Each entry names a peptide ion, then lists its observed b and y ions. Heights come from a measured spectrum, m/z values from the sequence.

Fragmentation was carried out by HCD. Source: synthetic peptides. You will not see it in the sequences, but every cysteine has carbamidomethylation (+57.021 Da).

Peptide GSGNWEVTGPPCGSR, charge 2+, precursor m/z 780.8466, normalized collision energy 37
MZ 145.0608 INT 80 b2
MZ 175.1190 INT 116 y1
MZ 202.0822 INT 16 b3
MZ 316.1252 INT 166 b4
MZ 319.1725 INT 85 y3
MZ 479.2031 INT 34 y4
MZ 502.2045 INT 28 b5
MZ 576.2559 INT 103 y5
MZ 673.3086 INT 445 y6
MZ 730.3155 INT 654 b7
MZ 730.3301 INT 654 y7
MZ 831.3632 INT 999 b8
MZ 831.3777 INT 999 y8
MZ 930.4462 INT 740 y9
MZ 1059.4888 INT 494 y10
MZ 1245.5681 INT 149 y11

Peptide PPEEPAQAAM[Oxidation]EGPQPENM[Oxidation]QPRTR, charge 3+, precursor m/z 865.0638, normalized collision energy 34
MZ 175.1190 INT 247 y1
MZ 195.1128 INT 278 b2
MZ 265.1639 INT 117 y4^2
MZ 324.1554 INT 365 b3
MZ 329.1932 INT 69 y5^2
MZ 453.1980 INT 999 b4
MZ 459.7323 INT 226 y7^2
MZ 529.3205 INT 95 y4
MZ 572.7800 INT 272 y9^2
MZ 685.3357 INT 140 y11^2
MZ 713.8464 INT 546 y12^2
MZ 749.3464 INT 126 b7
MZ 778.3677 INT 259 y13^2
MZ 820.3835 INT 248 b8
MZ 887.4040 INT 163 y15^2
MZ 891.4207 INT 496 b9
MZ 918.4574 INT 77 y7
MZ 922.9225 INT 348 y16^2
MZ 1022.4704 INT 128 y18^2
MZ 1070.9967 INT 510 y19^2
MZ 1135.5181 INT 168 y20^2
MZ 1144.5527 INT 123 y9
MZ 1200.0393 INT 97 y21^2
MZ 1248.5658 INT 223 y22^2

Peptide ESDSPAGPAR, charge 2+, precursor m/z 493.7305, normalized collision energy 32
MZ 175.1190 INT 58 y1
MZ 217.0819 INT 39 b2
MZ 236.1373 INT 3 y5^2
MZ 246.1561 INT 9 y2
MZ 284.6637 INT 462 y6^2
MZ 328.1797 INT 47 y7^2
MZ 332.1089 INT 37 b3
MZ 343.2088 INT 112 y3
MZ 400.2303 INT 441 y4
MZ 419.1409 INT 12 b4
MZ 471.2674 INT 301 y5
MZ 568.3202 INT 999 y6
MZ 655.3522 INT 206 y7
MZ 770.3792 INT 178 y8
MZ 857.4112 INT 47 y9

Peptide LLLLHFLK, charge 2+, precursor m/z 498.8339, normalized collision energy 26
MZ 147.1128 INT 78 y1
MZ 227.1754 INT 488 b2
MZ 260.1969 INT 30 y2
MZ 272.6657 INT 5 y4^2
MZ 329.2078 INT 5 y5^2
MZ 340.2595 INT 119 b3
MZ 385.7498 INT 272 y6^2
MZ 407.2653 INT 75 y3
MZ 442.2918 INT 258 y7^2
MZ 453.3435 INT 8 b4
MZ 544.3242 INT 181 y4
MZ 590.4025 INT 35 b5
MZ 657.4083 INT 300 y5
MZ 737.4709 INT 55 b6
MZ 770.4923 INT 999 y6
MZ 850.5549 INT 83 b7
MZ 883.5764 INT 161 y7

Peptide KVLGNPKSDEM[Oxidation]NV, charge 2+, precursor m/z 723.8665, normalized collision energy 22
MZ 228.1707 INT 235 b2
MZ 232.1292 INT 176 y2
MZ 341.2547 INT 212 b3
MZ 379.1646 INT 232 y3
MZ 398.2762 INT 70 b4
MZ 508.2072 INT 184 y4
MZ 512.3191 INT 270 b5
MZ 608.3055 INT 494 b11^2
MZ 609.3719 INT 45 b6
MZ 610.2848 INT 62 y11^2
MZ 659.8190 INT 206 y12^2
MZ 665.3270 INT 999 b12^2
MZ 710.2662 INT 195 y6
MZ 737.4669 INT 236 b7
MZ 824.4988 INT 50 b8
MZ 935.4139 INT 415 y8
MZ 939.5258 INT 243 b9
MZ 1049.4568 INT 64 y9
MZ 1068.5684 INT 155 b10
MZ 1106.4783 INT 228 y10
MZ 1215.6038 INT 105 b11
MZ 1219.5624 INT 379 y11

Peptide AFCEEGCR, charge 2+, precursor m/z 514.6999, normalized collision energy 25
MZ 175.1190 INT 30 y1
MZ 219.1128 INT 286 b2
MZ 335.1496 INT 19 y2
MZ 379.1435 INT 163 b3
MZ 392.1711 INT 213 y3
MZ 405.6471 INT 880 y6^2
MZ 479.1813 INT 300 y7^2
MZ 508.1860 INT 28 b4
MZ 521.2137 INT 277 y4
MZ 637.2286 INT 20 b5
MZ 650.2562 INT 502 y5
MZ 810.2869 INT 999 y6
MZ 854.2808 INT 3 b7
MZ 957.3553 INT 13 y7